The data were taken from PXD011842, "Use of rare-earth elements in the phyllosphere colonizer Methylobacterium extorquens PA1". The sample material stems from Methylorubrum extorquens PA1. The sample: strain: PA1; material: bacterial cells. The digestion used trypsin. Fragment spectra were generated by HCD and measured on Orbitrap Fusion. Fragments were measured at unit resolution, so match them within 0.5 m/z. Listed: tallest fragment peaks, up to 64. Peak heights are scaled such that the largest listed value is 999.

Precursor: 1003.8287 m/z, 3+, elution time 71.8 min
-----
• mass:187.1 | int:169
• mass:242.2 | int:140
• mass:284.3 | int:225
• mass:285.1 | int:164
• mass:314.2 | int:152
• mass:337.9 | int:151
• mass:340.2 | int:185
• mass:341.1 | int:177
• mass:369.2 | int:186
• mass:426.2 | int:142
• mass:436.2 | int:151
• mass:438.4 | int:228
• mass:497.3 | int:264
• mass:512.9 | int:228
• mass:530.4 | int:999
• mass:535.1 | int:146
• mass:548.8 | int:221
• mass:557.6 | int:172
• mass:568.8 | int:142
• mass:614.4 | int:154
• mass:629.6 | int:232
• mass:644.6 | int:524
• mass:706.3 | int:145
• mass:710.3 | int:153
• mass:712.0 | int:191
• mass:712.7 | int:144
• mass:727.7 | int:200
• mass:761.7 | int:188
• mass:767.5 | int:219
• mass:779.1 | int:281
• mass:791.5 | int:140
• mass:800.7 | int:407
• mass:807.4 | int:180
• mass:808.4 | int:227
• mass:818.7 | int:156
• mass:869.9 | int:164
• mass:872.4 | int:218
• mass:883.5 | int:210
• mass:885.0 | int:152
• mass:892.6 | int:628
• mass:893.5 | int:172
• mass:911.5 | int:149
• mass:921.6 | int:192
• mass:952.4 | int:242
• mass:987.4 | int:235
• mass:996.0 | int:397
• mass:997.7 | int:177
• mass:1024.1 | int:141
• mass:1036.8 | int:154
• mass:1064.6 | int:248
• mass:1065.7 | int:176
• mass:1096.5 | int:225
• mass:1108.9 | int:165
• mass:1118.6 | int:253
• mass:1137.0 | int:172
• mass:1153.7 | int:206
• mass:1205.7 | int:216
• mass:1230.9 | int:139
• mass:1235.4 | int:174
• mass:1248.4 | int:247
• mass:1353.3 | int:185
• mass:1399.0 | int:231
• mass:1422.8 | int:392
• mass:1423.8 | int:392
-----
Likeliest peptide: KLVGVQIMQAGTPSSN(deam)GFEGSLYNPNDGK
Chance of being right: 60%
Marked peaks:
y(5) 530.4
y(17)++ 892.6
y(6) 644.6
y(15)++ 800.7
b(5) 497.3
y(10) 1064.6
y(7) or b(16)++ 807.4
b(9) 997.7
y(10) iso1 1065.7
b(21)-H2O++ 1036.8
b(10)++ 535.1
b(14)++ 706.3
b(2) 242.2